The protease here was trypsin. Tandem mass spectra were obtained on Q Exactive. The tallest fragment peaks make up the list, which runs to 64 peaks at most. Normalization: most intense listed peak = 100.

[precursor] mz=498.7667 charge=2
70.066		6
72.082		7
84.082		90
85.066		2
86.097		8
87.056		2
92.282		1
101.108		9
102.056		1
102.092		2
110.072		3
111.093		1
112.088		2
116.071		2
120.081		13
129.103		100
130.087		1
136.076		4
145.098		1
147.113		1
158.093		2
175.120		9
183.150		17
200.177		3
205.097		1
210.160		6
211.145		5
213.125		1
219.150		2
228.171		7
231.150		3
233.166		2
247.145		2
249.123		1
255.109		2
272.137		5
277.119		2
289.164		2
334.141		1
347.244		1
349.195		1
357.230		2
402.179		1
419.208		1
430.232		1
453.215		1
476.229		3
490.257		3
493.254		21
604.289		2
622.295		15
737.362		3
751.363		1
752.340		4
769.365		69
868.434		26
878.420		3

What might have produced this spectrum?
KVFEGFNR (very strong)

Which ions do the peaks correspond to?
V immonium = 72.082; K-NH3 immonium = 84.082; N immonium = 87.056; a(1) = 101.108; E immonium = 102.056; R-NH3 immonium = 112.088; F immonium = 120.081; y(1)-NH3 = 158.093; y(1) = 175.120; a(2) = 200.177; int. GF = 205.097; b(2)-H2O = 210.160; b(2)-NH3 = 211.145; int. VF-CO = 219.150; b(2) = 228.171; int. VF = 247.145; int. FE-CO = 249.123; y(2)-NH3 = 272.137; int. FE = 277.119; y(2) = 289.164; int. FEG = 334.141; a(3) = 347.244; b(3)-H2O = 357.230; y(3)-NH3 = 419.208; y(4)-NH3 = 476.229; prec-NH3²⁺ = 490.257; y(4) = 493.254; y(5)-H2O = 604.289; y(5) = 622.295; y(6)-NH3 = 752.340; y(6) = 769.365; y(7) = 868.434

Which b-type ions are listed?
b2.

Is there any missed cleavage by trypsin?
No cut occurred after K1, so the count is 1.

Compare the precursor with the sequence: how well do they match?
Compared with the calculated m/z (498.7667), the error amounts to 0.0 ppm.